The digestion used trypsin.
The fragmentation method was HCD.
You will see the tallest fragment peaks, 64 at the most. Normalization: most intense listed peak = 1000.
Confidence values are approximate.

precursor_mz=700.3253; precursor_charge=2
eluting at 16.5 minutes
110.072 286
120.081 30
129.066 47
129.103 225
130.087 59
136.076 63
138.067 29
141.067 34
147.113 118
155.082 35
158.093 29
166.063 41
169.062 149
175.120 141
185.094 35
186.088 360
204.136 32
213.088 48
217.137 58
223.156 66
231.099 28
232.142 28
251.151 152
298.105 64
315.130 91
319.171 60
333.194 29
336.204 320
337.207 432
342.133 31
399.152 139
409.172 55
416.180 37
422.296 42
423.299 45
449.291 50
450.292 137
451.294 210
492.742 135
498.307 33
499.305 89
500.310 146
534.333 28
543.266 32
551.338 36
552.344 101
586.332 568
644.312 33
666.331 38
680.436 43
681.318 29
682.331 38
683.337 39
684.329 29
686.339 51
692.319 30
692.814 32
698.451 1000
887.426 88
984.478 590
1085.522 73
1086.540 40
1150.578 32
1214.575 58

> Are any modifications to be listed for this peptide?
No.

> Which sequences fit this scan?
GQETPGEDPAVSGR
Posterior probability: 0.99

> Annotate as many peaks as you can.
984.478 is y10 | 586.332 is y6 | 186.088 is b2 | 169.062 is b2-NH3 | 175.120 is y1 | 399.152 is b4-NH3 | 492.742 is y10++ | 315.130 is b3 | 887.426 is y9 | 1085.522 is y11 | 298.105 is b3-NH3 | 319.171 is y3 | 1214.575 is y12 | 416.180 is b4 | 543.266 is y11++ | 342.133 is internal EDP | 158.093 is a2 | 684.329 is y7-NH3 | 232.142 is y2

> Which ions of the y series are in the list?
y1, y2, y3, y6, y9, y10, y11 and y12.

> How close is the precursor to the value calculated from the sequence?
Calculation gives m/z 700.3260, hence an error of -1.1 ppm.

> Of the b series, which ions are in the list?
b2, b3 and b4.

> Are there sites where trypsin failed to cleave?
The peptide contains none.